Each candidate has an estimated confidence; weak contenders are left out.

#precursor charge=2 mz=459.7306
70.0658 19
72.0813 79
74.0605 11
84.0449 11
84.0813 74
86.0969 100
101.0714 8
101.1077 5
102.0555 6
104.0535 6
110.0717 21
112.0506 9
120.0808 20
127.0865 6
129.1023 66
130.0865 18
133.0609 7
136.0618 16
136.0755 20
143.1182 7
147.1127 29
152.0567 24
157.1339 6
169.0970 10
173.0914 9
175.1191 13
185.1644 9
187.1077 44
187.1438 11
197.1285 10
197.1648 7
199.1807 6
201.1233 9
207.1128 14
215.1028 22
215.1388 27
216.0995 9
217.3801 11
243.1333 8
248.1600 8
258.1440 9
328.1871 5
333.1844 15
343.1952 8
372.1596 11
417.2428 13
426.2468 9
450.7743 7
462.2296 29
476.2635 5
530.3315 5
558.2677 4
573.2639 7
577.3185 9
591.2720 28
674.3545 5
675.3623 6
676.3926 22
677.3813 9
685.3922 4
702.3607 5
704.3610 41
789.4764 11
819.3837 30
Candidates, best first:
  VDLEETGR	very strong, 99%
Modifications: none
Error: +1.3 ppm
Matched intensity: 41%
Protein: ATP synthase F(1) complex subunit alpha, mitochondrial (Atp5f1a, Q03265)
Protein positions: 66-73
Neutral mass: 917.447 Da
Specificity: one end was not made by the enzyme
Residues whose order the peaks leave open: T6-G7
Annotation: Imm-V at 72.0813, Imm-T at 74.0605, Imm-E-H2O at 84.0449, Imm-L/I at 86.0969, Imm-E at 102.0555, y1 at 175.1191, a2 at 187.1077, b2 at 215.1028, b3 at 328.1871, y3 at 333.1844, y4 at 462.2296, y5-H2O at 573.2639, y5 at 591.2720, y6 at 704.3610, y7 at 819.3837

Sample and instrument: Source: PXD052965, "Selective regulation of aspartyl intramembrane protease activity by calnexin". Species: Mus musculus. Sample conditions: material: testis; treatment: immunoprecipitation with anti-SPPL2c beads; extract: 0.5% DDM lysate, on-bead tryptic digest. The proteins had been digested by trypsin. The mass spectrometer used for acquisition was Q Exactive HF.